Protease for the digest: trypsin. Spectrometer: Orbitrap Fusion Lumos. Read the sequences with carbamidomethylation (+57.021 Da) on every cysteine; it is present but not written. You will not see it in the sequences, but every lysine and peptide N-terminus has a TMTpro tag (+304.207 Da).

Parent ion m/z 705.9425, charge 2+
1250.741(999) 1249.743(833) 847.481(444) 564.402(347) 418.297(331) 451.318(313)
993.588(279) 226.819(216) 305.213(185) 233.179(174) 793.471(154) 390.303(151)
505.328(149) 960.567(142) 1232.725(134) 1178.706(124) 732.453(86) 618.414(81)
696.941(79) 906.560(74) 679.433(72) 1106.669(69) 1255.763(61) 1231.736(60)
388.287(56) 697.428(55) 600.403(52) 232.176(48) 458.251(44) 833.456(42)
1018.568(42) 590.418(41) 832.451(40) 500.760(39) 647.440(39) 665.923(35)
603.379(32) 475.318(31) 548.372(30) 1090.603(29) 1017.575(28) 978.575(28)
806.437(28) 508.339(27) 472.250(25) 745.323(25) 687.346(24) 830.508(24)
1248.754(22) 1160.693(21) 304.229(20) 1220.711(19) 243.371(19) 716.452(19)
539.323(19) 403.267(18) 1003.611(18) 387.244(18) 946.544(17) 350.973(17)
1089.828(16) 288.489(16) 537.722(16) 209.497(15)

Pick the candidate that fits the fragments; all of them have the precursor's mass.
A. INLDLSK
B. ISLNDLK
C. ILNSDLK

Option B, ISLNDLK. Count the b and y ions that match: 4 for A, 12 for B and 8 for C.

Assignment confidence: very likely, 95%
Peaks accounted for:
mz,ion
847.481,b5
564.402,y2
418.297,b1
451.318,y1
993.588,y6
305.213,tag ion
793.471,y4
390.303,a1
505.328,b2
960.567,b6
732.453,b4
618.414,b3
696.941,precursor-H2O 2+
906.560,y5
679.433,y3
697.428,precursor-NH3 2+
600.403,b3-H2O
590.418,a3